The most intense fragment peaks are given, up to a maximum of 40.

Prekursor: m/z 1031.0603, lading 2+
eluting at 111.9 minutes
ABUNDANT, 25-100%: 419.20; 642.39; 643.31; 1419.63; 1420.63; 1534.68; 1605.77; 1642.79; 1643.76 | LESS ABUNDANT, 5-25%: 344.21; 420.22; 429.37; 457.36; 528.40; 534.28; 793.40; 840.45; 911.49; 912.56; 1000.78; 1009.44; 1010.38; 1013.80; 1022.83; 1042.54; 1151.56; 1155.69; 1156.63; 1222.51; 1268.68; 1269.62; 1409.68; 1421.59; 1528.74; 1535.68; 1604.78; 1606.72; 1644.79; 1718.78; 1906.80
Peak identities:
* 419.20 = y3
* 534.28 = y4
* 793.40 = y7
* 1419.63 = y13
* 1604.78 = y15
* 344.21 = b1
* 457.36 = b2
* 528.40 = b3
* 642.39 = b4
* 840.45 = b6
* 911.49 = b7
* 1042.54 = b8
* 1155.69 = b9
* 1268.68 = b10
* 1642.79 = b14
* 1409.68 = b12-NH3
* 429.37 = a2
* 1022.83 = precursor-NH3 2+
* 420.22 = y3 iso1
* 643.31 = b4 iso1
Interpretation: [+229.1629]-NIANPTAMLLSATN[+0.9840]MLR - 98%
Monoisotopic mass: 2060.0961 Da | Intensity explained: 48% | Bond coverage: 11 of 16 | From protein: Isocitrate dehydrogenase [NAD] subunit, mitochondrial (Idh3b, Q91VA7) | Protein's organism: Mus musculus | Observed mass: 2060.106 Da

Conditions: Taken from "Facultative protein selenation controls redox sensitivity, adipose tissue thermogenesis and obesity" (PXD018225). The sample was taken from Mus musculus. The peptides result from digestion with trypsin. Fragment spectra were generated by CID and measured on LTQ Orbitrap Velos. MS2 resolution: low (0.5 m/z tolerance).